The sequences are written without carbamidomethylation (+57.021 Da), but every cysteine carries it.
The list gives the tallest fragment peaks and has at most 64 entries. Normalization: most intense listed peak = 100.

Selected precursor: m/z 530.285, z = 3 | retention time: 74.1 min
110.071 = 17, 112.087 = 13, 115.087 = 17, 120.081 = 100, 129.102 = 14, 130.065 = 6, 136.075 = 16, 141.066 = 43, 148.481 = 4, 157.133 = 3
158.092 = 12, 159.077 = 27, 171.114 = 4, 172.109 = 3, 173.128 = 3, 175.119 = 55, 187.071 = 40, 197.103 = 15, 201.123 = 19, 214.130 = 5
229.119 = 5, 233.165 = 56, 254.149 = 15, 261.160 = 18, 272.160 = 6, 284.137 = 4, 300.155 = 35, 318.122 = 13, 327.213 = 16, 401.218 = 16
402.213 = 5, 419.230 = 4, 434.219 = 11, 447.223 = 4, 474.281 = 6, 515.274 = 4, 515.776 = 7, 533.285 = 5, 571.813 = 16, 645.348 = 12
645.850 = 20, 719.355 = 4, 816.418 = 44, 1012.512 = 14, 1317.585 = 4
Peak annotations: 120.08 [Imm-F]; 233.17 [internal-LF-CO]; 175.12 [y1]; 816.42 [y6]; 187.07 [b2]; 300.16 [b3]; 159.08 [a2]; 201.12 [internal-DL-CO]; 261.16 [internal-LF]; 571.81 [y9++]; 327.21 [internal-IGR]; 1012.51 [y8-NH3]; 112.09 [Imm-R-NH3]; 318.12 [y2-NH3]; 158.09 [y1-NH3]; 645.35 [y10++]; 434.22 [y3]; 272.16 [a3]; 474.28 [internal-FIGR]; 533.29 [y4]; 229.12 [internal-DL]; 214.13 [internal-GR]; 419.23 [a4]; 515.27 [y8++]; 171.11 [internal-IG]; 284.14 [internal-PW]; 447.22 [b4]
Possible identities:
  ADLFIGRPWVVCR (98%)
Modifications: only the fixed ones
Elemental formula: C73H113N21O17S
Theoretical neutral mass: 1587.8344 Da
Explained intensity: 72%
Bonds covered: 8 of 12
Measured neutral mass: 1587.833 Da
Residues whose order the peaks leave open: A1-D2, G6-R7, P8-W9, V11-C12

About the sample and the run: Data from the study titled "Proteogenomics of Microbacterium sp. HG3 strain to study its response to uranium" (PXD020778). Organism(s): Microbacterium sp. The digestion used trypsin. Recorded on Q Exactive HF.